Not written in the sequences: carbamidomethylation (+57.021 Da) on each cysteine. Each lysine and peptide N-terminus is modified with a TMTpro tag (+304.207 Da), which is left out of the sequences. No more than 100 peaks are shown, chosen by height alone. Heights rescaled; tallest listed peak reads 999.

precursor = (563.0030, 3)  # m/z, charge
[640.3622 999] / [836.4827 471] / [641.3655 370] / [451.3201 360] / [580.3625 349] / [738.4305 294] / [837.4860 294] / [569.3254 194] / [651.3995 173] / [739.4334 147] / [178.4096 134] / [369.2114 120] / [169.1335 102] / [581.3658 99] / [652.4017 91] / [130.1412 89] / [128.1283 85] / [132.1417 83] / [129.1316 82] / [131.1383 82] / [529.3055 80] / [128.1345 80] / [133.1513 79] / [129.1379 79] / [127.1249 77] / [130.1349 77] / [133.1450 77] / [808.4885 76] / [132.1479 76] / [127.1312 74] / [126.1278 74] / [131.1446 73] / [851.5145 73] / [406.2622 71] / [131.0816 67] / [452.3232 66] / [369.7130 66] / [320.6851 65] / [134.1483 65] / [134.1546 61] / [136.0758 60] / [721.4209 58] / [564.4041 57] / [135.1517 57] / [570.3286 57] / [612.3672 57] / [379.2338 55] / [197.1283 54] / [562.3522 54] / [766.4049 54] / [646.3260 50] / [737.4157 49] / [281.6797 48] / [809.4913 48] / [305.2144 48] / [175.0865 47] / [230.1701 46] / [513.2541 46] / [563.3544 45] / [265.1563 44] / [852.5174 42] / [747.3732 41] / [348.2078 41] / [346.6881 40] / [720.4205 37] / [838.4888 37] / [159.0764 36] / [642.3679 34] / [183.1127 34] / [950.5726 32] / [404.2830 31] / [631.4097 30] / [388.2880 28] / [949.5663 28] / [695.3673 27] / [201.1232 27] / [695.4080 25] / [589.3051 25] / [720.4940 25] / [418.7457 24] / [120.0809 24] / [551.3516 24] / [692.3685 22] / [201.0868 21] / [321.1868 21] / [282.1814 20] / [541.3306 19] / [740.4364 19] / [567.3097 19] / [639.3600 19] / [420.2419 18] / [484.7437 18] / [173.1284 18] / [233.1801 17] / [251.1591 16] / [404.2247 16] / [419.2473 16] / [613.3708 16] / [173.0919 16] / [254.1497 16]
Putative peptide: TYAPVISAEK
Estimated confidence: confident
PTMs: only the fixed ones; Calculated mass: 1685.9849 Da; Precursor mass error: +1.3 ppm; Intensity explained: 81%; Bond coverage: 9 of 9; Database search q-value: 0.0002; Precursor neutral mass: 1685.987 Da; Cleavage: one end was not made by the enzyme; Order not fixed by the main ion series: none
Peak annotations:
- y1, 451.3201
- y2, 580.3625
- y3, 651.3995
- y4, 738.4305
- y5, 851.5145
- b1, 406.2622
- b2, 569.3254
- b3, 640.3622
- b4, 737.4157
- b5, 836.4827
- b6, 949.5663
- y2-H2O, 562.3522
- y2-H2O^2, 281.6797
- y4-H2O, 720.4205
- a2, 541.3306
- a3, 612.3672
- a5, 808.4885
- internal-SA-CO, 131.0816
- internal-SA, 159.0764
- internal-PV-CO, 169.1335
- internal-AE-CO, 173.0919
- internal-IS-CO, 173.1284
- internal-IS-H2O, 183.1127
- internal-PV, 197.1283
- internal-AE, 201.0868
- internal-IS, 201.1232
- imm. Y, 136.0758
- intact tag, 305.2144
- reporter, 126.1278
- reporter, 127.1249
- reporter, 127.1312
- reporter, 128.1283
- reporter, 128.1345
- reporter, 129.1316
- reporter, 129.1379
- reporter, 130.1349
- reporter, 130.1412
- reporter, 131.1383
- reporter, 131.1446
- reporter, 132.1417
- reporter, 132.1479
- reporter, 133.1450
- reporter, 133.1513
- reporter, 134.1483
- reporter, 134.1546
- reporter, 135.1517
- y2-H2O^2 iso1, 282.1814
- y1 iso1, 452.3232
- b2 iso1, 570.3286
- y2 iso1, 581.3658
- a3 iso1, 613.3708
- b3 iso1, 641.3655
- b3 iso2, 642.3679
- y3 iso1, 652.4017
- y4 iso1, 739.4334
- y4 iso2, 740.4364
- a5 iso1, 809.4913
- b5 iso1, 837.4860
- b5 iso2, 838.4888
- y5 iso1, 852.5174
- b6 iso1, 950.5726

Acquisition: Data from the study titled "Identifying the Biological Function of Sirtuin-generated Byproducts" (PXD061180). Organism(s): Homo sapiens. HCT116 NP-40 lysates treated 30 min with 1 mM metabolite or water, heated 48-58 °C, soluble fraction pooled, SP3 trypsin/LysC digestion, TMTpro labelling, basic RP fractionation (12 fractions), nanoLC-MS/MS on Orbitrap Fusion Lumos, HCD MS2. Recorded for this sample: strain: HCT116; material: cell lysate; extract: soluble fraction after 48-58 °C heat gradient; multiplexed treatments: water control, O-acetyl-ADP-ribose, ADP-ribose, nicotinamide, NAD, AMP (1 mM each). Digestion of the proteins employed trypsin. These are HCD spectra acquired on Orbitrap Fusion Lumos.